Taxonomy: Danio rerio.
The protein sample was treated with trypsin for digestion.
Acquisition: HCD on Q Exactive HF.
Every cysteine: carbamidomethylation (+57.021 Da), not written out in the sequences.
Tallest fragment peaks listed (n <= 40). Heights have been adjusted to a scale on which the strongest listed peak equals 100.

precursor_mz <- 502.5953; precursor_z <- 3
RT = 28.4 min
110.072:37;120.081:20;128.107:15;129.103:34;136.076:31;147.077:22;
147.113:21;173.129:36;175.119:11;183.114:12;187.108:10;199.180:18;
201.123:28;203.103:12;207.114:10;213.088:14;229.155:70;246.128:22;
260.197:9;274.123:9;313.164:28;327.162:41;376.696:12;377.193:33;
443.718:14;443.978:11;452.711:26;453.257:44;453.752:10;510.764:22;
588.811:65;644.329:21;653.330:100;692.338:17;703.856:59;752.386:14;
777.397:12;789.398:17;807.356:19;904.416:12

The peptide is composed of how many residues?
13 amino acid residues.

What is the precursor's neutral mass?
It is 1504.764 Da, since (m/z − 1.00728) × 3 gives that value.

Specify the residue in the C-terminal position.
The residue is arginine (R).

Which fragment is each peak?
mz,ion
136.076,Y immonium
173.129,a2
175.119,y1
183.114,b2-H2O
187.108,int(VS)
201.123,b2
453.257,y7++
510.764,y8++
588.811,y10++
644.329,y11-H2O++
653.330,y11++
703.856,y12++
789.398,y6-NH3

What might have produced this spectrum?
1. VTEGVDVSQYRPR	almost certain, 99%